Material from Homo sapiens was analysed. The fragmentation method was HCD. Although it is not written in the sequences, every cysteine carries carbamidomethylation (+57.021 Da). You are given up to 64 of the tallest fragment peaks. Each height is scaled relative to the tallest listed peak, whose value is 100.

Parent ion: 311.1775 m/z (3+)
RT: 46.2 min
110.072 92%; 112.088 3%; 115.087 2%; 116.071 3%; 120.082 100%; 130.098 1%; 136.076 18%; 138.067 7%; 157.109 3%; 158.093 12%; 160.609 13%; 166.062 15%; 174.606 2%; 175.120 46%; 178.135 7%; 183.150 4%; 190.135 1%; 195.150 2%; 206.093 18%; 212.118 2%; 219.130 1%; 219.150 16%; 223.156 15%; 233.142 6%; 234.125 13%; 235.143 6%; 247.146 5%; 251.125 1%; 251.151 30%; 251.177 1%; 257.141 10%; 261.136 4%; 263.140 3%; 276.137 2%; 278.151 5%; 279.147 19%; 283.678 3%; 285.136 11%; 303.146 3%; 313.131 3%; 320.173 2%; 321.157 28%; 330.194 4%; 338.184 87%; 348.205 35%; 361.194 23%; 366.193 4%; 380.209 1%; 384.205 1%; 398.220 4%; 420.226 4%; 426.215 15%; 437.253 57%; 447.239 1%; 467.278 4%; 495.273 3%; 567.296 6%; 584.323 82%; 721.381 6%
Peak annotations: 110.07 H immonium, 112.09 R-NH3 immonium, 120.08 F immonium, 136.08 Y immonium, 157.11 y1-H2O, 158.09 y1-NH3, 174.61 b3++, 175.12 y1, 183.15 a2, 219.13 y3++, 219.15 internal-FV-CO, 223.16 internal-IH-CO, 235.14 internal-VY-CO, 247.15 internal-FV, 251.15 internal-IH, 257.14 internal-HF-CO, 263.14 internal-VY, 285.14 internal-HF, 320.17 y2-H2O, 321.16 y2-NH3, 330.19 b3-H2O, 338.18 y2, 348.21 b3, 361.19 y5++, 384.21 internal-HFV, 398.22 internal-IHF, 420.23 y3-NH3, 437.25 y3, 467.28 a4, 495.27 b4, 567.30 y4-NH3, 584.32 y4, 721.38 y5
Best candidate: PIHFVYR
Confidence in the match: 0.99
Molecular formula: C46H66N12O9 | Monoisotopic mass: 930.5076 Da | Matched intensity: 83% | Backbone bonds with an ion: 5 of 6 | Protein: Centrosomal protein of 76 kDa (CEP76, Q8TAP6) | Protein positions: 597-603